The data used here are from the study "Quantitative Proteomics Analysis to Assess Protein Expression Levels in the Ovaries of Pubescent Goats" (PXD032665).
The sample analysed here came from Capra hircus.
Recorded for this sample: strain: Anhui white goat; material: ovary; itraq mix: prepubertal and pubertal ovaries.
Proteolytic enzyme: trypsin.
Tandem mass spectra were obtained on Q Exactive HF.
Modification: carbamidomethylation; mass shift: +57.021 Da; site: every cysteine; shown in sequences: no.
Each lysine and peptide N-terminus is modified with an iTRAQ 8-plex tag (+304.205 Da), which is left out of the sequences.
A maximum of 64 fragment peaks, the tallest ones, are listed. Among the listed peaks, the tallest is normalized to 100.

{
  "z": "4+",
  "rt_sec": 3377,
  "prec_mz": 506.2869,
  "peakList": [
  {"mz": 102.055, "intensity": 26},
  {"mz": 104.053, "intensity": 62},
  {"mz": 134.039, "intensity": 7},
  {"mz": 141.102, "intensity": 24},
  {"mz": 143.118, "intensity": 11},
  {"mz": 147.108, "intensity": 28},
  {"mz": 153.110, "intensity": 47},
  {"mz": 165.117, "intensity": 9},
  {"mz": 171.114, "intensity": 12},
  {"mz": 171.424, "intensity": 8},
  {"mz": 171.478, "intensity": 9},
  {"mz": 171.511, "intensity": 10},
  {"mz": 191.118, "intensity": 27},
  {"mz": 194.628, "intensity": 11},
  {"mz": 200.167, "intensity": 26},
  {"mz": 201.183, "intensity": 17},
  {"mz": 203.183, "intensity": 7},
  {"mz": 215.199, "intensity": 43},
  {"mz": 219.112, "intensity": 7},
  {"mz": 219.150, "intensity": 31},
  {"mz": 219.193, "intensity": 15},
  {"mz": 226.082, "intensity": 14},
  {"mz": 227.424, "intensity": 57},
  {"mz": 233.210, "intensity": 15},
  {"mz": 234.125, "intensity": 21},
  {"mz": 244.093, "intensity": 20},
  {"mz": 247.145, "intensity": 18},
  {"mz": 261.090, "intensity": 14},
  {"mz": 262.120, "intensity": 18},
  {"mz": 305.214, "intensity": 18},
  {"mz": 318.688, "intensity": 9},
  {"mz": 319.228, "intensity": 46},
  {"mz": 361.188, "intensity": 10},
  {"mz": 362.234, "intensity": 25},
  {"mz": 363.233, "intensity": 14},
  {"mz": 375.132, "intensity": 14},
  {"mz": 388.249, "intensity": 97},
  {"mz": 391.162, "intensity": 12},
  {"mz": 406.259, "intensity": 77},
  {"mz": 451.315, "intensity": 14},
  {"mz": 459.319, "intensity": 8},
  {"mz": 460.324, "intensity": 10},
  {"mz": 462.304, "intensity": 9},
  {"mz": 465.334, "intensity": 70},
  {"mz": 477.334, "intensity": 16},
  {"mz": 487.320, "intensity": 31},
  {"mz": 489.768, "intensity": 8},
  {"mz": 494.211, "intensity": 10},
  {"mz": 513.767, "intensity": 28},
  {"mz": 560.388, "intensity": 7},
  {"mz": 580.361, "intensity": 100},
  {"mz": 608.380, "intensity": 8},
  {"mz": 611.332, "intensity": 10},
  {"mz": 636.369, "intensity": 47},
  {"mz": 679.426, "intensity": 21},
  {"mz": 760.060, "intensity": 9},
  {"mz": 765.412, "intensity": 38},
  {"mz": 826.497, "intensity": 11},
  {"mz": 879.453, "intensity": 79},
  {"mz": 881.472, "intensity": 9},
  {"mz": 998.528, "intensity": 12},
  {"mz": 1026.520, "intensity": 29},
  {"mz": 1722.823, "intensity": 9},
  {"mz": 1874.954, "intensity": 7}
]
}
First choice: unidentified